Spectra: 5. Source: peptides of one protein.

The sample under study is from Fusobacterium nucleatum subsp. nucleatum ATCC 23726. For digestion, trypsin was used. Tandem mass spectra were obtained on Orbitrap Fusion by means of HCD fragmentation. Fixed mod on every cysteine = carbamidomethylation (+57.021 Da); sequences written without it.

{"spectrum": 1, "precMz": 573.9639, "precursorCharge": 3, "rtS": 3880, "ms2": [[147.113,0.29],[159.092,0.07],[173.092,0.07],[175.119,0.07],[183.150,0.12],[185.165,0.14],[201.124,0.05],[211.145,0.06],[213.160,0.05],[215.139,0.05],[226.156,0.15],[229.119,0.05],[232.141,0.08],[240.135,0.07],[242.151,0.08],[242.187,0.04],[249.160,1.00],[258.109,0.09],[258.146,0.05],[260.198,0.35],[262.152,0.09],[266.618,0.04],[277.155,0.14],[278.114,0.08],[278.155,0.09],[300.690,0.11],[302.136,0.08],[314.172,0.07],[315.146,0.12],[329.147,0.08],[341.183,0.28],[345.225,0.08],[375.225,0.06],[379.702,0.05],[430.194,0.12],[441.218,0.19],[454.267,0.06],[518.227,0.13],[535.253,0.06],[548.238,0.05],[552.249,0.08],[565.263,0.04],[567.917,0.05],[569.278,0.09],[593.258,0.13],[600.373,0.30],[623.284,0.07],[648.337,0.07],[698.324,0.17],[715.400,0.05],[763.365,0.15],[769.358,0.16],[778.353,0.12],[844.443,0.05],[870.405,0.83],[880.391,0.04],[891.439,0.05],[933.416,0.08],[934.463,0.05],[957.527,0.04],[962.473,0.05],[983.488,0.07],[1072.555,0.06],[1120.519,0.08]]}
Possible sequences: {"KEYNIDLEDPKDIK": 0.99}
Fragment assignments:
147.113 → y1
240.135 → b2-H2O
242.187 → y2-H2O
258.146 → b2
260.198 → y2
300.690 → y5^2
341.183 → int(DPK)
375.225 → y3
454.267 → int(PKDI)
518.227 → b4-NH3
535.253 → b4
552.249 → b9-NH3^2
600.373 → y5
648.337 → b5
715.400 → y6
763.365 → b6
844.443 → y7
957.527 → y8
1072.555 → y9
1120.519 → b9
Probable second peptide in the scan: YITAEQYMK/2 at m/z 573.78, with b2 277.155, y2 278.155, y3 441.218, y4 569.278, y5 698.324, y6 769.358, y7 870.405, y8 983.488

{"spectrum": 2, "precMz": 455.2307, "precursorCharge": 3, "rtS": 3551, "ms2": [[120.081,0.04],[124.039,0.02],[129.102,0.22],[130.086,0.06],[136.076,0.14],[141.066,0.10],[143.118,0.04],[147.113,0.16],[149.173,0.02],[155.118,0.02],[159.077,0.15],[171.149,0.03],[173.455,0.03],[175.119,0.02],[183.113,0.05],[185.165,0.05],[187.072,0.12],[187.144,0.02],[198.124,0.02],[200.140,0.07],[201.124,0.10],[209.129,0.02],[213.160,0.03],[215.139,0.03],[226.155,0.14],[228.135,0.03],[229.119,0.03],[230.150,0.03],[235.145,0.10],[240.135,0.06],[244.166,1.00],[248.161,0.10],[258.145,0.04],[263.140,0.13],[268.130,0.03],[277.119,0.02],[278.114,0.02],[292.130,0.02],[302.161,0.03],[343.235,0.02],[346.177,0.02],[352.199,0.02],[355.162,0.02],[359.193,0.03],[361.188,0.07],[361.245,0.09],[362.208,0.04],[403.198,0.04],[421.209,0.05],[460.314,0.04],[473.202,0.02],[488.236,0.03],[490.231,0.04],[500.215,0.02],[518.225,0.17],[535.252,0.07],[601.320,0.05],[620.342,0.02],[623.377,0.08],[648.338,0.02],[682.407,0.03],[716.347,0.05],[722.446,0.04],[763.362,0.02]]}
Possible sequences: {"KEYNIDLEDPK": 0.99}
Fragment assignments:
129.102 → y1-H2O
130.086 → y1-NH3
136.076 → Y immonium
147.113 → y1
200.140 → int(NI-CO)
201.124 → int(ID-CO)
226.155 → y2-H2O
228.135 → int(NI)
229.119 → int(ID)
230.150 → a2
240.135 → b2-H2O
244.166 → y2
258.145 → b2
268.130 → b4^2
278.114 → int(YN)
359.193 → y3
403.198 → b3-H2O
421.209 → b3
488.236 → y4
518.225 → b4-NH3
535.252 → b4
601.320 → y5
620.342 → a5
648.338 → b5
716.347 → y6
763.362 → b6
Probable second peptide in the scan: GEVYVLTK/2 at m/z 454.76, with b2 187.072, y2 248.161, y3 361.245, y4 460.314, y5 623.377, y6 722.446

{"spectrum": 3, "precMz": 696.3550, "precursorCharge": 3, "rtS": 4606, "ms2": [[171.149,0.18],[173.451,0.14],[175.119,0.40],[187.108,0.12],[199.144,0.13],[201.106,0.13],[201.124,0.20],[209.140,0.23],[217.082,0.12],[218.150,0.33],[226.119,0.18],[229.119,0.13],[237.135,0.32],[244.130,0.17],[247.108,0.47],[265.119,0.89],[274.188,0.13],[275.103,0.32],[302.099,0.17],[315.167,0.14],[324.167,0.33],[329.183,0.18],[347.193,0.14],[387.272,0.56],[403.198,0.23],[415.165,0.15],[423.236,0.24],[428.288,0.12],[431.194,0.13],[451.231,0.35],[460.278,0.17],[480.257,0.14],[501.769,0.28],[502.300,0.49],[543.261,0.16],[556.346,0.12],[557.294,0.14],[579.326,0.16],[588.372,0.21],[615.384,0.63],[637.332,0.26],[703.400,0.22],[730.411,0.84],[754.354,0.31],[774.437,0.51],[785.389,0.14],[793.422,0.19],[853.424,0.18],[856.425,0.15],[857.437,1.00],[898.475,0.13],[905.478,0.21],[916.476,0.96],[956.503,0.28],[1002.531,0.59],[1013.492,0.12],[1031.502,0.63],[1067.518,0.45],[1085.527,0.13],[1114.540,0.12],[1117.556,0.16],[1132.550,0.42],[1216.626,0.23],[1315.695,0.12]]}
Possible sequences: {"EYGVSVHVVDPMADKIEAK": 0.99}
Fragment assignments:
201.124 → y2-NH3
218.150 → y2
226.119 → int(GVS-H2O)
244.130 → int(GVS)
265.119 → a2
275.103 → b2-H2O
315.167 → int(ADK)
324.167 → int(SVH)
329.183 → y3-H2O
347.193 → y3
415.165 → int(DPMA)
423.236 → int(VSVH)
431.194 → b4-H2O
451.231 → int(HVVD)
460.278 → y4
501.769 → y9^2
543.261 → int(PMADK)
588.372 → y5
703.400 → y6
754.354 → b7-H2O
774.437 → y7
853.424 → b8-H2O
905.478 → y8
1002.531 → y9
1067.518 → b10-H2O
1085.527 → b10
1117.556 → y10
1216.626 → y11
1315.695 → y12
Probable second peptide in the scan: KISVQEGDVTDGEDLDLVR/3 at m/z 696.69, with y1 175.119, y2 274.188, y3 387.272, b4 428.288, y4 502.300, b5 556.346, y5 615.384, y6 730.411, b8 857.437, y8 916.476, b9 956.503, y9 1031.502, y10 1132.550

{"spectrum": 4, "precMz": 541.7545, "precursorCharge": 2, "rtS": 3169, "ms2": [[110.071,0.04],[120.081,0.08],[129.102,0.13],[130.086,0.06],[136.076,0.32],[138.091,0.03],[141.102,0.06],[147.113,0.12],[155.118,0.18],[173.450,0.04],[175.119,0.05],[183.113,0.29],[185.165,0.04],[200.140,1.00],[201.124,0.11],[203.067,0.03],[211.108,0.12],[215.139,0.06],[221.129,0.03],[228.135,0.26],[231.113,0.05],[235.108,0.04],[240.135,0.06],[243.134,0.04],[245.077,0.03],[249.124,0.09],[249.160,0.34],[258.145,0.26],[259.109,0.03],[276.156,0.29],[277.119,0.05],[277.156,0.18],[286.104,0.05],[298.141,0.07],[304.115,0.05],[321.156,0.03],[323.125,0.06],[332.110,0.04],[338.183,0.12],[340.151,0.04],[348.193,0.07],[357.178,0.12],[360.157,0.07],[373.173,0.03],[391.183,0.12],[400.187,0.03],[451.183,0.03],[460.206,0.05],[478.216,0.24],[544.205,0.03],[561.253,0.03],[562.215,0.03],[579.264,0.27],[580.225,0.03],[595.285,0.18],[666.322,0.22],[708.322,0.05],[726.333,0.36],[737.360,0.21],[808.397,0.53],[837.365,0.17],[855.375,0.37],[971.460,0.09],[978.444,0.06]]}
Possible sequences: {"NLEFTSDEK": 0.99}
Fragment assignments:
120.081 → F immonium
129.102 → y1-H2O
130.086 → y1-NH3
147.113 → y1
200.140 → a2
203.067 → int(SD)
211.108 → b2-NH3
215.139 → int(LE-CO)
221.129 → int(FT-CO)
228.135 → b2
231.113 → int(FT-H2O)
243.134 → int(LE)
245.077 → int(DE)
249.124 → int(FT)
258.145 → y2-H2O
259.109 → int(EF-H2O)
276.156 → y2
277.119 → int(EF)
286.104 → int(TSD-H2O)
304.115 → int(TSD)
332.110 → int(SDE)
340.151 → b3-NH3
357.178 → b3
373.173 → y3-H2O
391.183 → y3
451.183 → int(FTSD)
460.206 → y4-H2O
478.216 → y4
561.253 → y5-H2O
579.264 → y5
708.322 → y6-H2O
726.333 → y6
837.365 → y7-H2O
855.375 → y7

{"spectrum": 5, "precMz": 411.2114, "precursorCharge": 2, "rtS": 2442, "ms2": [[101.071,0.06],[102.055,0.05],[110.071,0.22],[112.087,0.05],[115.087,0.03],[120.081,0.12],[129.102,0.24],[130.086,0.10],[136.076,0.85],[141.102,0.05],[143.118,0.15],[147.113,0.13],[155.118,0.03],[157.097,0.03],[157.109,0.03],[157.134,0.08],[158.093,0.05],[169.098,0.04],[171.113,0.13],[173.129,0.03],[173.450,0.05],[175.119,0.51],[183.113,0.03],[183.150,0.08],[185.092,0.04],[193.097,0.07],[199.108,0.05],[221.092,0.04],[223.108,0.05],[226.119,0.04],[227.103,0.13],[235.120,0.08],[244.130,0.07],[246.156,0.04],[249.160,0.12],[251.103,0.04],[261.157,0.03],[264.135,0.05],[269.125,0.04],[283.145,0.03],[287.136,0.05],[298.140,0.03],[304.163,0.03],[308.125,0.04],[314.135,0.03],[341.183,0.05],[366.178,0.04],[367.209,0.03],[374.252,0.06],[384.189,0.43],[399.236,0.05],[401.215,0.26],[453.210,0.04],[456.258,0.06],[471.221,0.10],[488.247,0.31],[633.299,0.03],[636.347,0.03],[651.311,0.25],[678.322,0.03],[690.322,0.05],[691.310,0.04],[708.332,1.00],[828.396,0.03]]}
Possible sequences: {"IGYSPER": 0.99}
Fragment assignments:
102.055 → E immonium
112.087 → R-NH3 immonium
136.076 → Y immonium
143.118 → a2
157.097 → int(SP-CO)
157.109 → y1-H2O
158.093 → y1-NH3
171.113 → b2
175.119 → y1
185.092 → int(SP)
193.097 → int(GY-CO)
199.108 → int(PE-CO)
221.092 → int(GY)
223.108 → int(YS-CO)
227.103 → int(PE)
251.103 → int(YS)
287.136 → y2-NH3
304.163 → y2
308.125 → int(GYS)
314.135 → int(SPE)
384.189 → y3-NH3
401.215 → y3
471.221 → y4-NH3
488.247 → y4
633.299 → y5-H2O
651.311 → y5
690.322 → y6-H2O
691.310 → y6-NH3
708.332 → y6

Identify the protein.
Nucleotide sugar dehydrogenase (wbtE, D5RFH2).

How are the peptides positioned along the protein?
NLEFTSDEK (63-71), IGYSPER (148-154), EYGVSVHVVDPMADKIEAK (344-362), KEYNIDLEDPK (363-373), KEYNIDLEDPKDIK (363-376).

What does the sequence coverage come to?
11%, that is 49 of 432 residues.